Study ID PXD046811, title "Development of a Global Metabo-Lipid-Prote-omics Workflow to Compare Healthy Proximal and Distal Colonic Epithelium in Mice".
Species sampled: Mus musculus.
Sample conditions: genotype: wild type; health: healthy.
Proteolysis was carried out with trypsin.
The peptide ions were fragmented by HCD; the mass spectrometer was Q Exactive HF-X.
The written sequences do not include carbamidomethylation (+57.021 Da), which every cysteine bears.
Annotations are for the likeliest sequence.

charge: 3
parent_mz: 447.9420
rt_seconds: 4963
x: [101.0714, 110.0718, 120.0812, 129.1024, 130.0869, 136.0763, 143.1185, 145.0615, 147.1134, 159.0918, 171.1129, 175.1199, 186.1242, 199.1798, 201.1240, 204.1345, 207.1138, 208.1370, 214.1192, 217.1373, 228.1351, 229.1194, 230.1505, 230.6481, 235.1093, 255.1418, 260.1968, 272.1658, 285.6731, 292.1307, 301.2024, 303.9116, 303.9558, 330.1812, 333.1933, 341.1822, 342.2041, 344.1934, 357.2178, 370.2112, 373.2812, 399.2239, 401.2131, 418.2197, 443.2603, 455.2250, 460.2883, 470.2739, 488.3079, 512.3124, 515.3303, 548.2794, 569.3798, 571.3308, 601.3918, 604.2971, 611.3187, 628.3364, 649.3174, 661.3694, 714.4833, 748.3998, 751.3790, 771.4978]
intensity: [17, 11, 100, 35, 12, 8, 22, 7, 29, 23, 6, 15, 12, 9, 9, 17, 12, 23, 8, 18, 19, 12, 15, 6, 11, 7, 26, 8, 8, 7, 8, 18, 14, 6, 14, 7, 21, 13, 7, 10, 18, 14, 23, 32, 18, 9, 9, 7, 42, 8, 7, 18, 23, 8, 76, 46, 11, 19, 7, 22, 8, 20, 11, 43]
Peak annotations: 147.11 y1+, 260.20 y2+, 373.28 y3+, 488.31 y4+, 601.39 y5+, 301.20 y5++, 714.48 y6+, 771.50 y7+, 230.15 b2+, 344.19 b3+, 443.26 b4+, 628.34 b6+, 129.10 y1-H2O+, 130.09 y1-NH3+, 611.32 b6-NH3+, 342.20 internal-IID, 399.22 internal-GIID, 470.27 internal-KNVQ, 101.07 immonium Q
Ranking:
1. TKNVQGIIDILK | very high
Mods: none; Calculated mass: 1340.8028 Da; Bonds covered: 10 of 11; Source protein: Leucine-rich PPR motif-containing protein, mitochondrial (Lrpprc, Q6PB66); Residues: 451-462; Protein's organism: Mus musculus; Stretches of unproven order: T1-K2